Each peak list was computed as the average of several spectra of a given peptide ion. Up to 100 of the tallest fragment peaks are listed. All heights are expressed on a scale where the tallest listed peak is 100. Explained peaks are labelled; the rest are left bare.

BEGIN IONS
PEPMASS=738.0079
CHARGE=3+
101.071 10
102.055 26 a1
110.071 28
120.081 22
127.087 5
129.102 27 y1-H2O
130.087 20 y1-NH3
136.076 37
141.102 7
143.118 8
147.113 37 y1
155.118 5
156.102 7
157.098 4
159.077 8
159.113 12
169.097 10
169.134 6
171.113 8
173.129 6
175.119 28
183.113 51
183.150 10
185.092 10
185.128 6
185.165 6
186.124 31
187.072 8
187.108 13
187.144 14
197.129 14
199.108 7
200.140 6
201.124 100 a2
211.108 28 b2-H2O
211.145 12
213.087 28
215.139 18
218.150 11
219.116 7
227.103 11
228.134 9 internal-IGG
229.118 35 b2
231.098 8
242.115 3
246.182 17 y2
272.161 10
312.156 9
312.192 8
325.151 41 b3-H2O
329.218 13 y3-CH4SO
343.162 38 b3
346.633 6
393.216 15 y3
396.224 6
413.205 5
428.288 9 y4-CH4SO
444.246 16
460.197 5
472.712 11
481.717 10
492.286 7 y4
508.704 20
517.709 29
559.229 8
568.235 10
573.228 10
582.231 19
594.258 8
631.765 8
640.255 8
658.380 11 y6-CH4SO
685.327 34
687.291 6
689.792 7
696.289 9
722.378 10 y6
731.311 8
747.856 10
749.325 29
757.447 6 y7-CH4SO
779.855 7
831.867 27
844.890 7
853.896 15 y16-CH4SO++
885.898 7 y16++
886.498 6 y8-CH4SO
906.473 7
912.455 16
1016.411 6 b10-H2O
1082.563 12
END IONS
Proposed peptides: {"EVNVPDIGGDEVEVTEVM[+15.9949]VK + a potassium ion in place of a proton (+37.956 Da) (site open)": 0.90}

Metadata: The sample was taken from Escherichia coli. Tandem mass spectra were obtained by HCD.